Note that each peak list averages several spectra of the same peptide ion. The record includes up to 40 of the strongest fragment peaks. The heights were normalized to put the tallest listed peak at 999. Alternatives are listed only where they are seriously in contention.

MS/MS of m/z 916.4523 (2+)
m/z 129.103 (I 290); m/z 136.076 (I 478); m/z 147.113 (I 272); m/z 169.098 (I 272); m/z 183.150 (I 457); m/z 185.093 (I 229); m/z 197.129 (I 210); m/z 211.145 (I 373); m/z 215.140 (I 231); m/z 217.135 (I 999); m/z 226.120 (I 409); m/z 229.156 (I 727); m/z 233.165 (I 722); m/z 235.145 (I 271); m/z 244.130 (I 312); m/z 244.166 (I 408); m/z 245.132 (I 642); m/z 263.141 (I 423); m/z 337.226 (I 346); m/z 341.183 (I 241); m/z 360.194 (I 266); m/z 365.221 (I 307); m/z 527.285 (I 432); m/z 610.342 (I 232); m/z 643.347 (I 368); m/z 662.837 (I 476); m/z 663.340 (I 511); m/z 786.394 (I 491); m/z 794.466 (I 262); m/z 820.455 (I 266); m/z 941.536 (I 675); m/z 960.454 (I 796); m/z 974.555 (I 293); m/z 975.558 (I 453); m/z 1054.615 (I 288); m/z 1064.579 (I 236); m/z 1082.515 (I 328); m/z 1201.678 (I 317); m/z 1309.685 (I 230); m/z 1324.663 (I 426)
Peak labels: 610.342 is y_5 | 794.466 is y_7 | 941.536 is y_8 | 1054.615 is y_9 | 1201.678 is y_10
Plausible peptides:
#1 EQDEEFIFALLNHAR [0.90]
Intensity explained: 11%; Bonds covered: 5 of 14; Organism: Escherichia coli; Stretches of unproven order: E1-E5, A9-L10, L11-R15

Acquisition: The sample was taken from Escherichia coli. Fragmentation was carried out by HCD.